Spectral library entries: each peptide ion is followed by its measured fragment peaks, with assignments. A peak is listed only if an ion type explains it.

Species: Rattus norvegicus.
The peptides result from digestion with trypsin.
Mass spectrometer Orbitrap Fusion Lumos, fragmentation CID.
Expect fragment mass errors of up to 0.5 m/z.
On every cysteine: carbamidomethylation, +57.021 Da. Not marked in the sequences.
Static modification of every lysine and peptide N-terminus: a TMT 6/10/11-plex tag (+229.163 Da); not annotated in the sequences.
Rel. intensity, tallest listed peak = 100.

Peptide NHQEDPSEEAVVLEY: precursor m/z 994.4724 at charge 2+
783.2;100 "b12++"
733.7;95 "b11++"
904.3;79 "b14++"
684.1;51 "b10++"
839.8;25 "b13++"
853.3;21 "b5"
854.3;14 "b5 M+1"
648.6;10 "b9++"
1135.6;6 "y10"
1465.7;6 "b11"
1295.6;3 "b9"
738.4;2 "b4"
1564.8;2 "b12"
1166.6;2 "b8"
Probability correct: 0.99

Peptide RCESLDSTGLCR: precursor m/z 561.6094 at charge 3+
495.8;100 "b6++"
693.3;45 "y6"
529.4;26 "b2-NH3"
555.6;21 "precursor-H2O+++"
674.9;16 "b10++"
505.2;10 "y4"
808.4;10 "y7"
618.4;10 "b9++"
694.3;9 "y6 M+1"
754.9;9 "b11++"
745.3;9 "b4-NH3"
539.3;8 "b7++"
606.2;7 "y5"
746.2;5 "b4-NH3 M+1"
590.0;5 "b8++"
438.3;5 "b5++"
658.3;5 "b3-NH3"
1008.6;5 "y9"
175.1;4 "y1"
Probability correct: 0.99